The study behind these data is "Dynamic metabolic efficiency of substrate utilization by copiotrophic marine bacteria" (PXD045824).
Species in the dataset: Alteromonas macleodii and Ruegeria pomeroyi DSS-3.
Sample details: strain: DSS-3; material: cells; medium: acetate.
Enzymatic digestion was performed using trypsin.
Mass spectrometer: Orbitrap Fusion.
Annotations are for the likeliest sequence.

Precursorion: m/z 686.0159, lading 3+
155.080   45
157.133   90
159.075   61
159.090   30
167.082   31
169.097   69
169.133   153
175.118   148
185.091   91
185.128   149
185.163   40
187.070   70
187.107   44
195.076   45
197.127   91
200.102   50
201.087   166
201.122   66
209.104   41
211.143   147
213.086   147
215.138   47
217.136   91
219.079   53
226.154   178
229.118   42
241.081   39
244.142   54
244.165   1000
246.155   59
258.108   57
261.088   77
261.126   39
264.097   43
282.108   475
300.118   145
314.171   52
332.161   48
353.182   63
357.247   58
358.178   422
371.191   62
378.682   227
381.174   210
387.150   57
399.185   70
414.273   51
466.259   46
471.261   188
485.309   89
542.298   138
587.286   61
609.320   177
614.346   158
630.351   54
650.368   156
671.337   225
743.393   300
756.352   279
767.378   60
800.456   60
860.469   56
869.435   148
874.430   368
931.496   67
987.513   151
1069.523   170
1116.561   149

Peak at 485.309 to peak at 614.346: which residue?
The distance between the peaks is 129.037, which fits the residue mass of glutamate (E), 129.043.

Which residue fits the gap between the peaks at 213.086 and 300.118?
The step is 87.032; serine (S) has residue mass 87.032 and matches it.

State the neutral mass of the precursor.
M = (m/z − 1.00728) × 3 = 2055.026 Da.

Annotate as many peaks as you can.
244.165 (y2) | 357.247 (y3) | 414.273 (y4) | 485.309 (y5) | 614.346 (y6) | 743.393 (y7) | 874.430 (y8) | 987.513 (y9) | 1116.561 (y10) | 213.086 (b2) | 300.118 (b3) | 399.185 (b4) | 609.320 (b6) | 756.352 (b7) | 869.435 (b8) | 1069.523 (b10) | 226.154 (y2-H2O) | 195.076 (b2-H2O) | 282.108 (b3-H2O) | 381.174 (b4-H2O) | 185.091 (a2) | 371.191 (a4) | 157.133 (int LA-CO) | 169.097 (int SV-H2O) | 169.133 (int VP-CO) | 185.128 (int LA) | 187.107 (int SV) | 197.127 (int VP) | 201.087 (int AE) | 211.143 (int PL) | 258.108 (int EAG) | 261.088 (int ME) | 261.126 (int LM[+15.9949]) | 314.171 (int LAE) | 332.161 (int M[+15.9949]LA) | 358.178 (int PLM[+15.9949]) | 387.150 (int EEAG) | 471.261 (int PLM[+15.9949]L) | 542.298 (int PLM[+15.9949]LA) | 671.337 (int PLM[+15.9949]LAE)

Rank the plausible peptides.
DPSVPLM[+15.9949]LAELMEEAGLPK
Reliability: 99%

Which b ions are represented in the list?
b2, b3, b4, b6, b7, b8 and b10.

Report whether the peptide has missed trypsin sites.
No.

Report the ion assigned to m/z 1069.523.
That peak, m/z 1069.523, is b10: the first 10 residues (DPSVPLMLAE), charge 1+.

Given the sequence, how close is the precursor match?
Against the calculated m/z of 686.0162, the error is -0.5 ppm.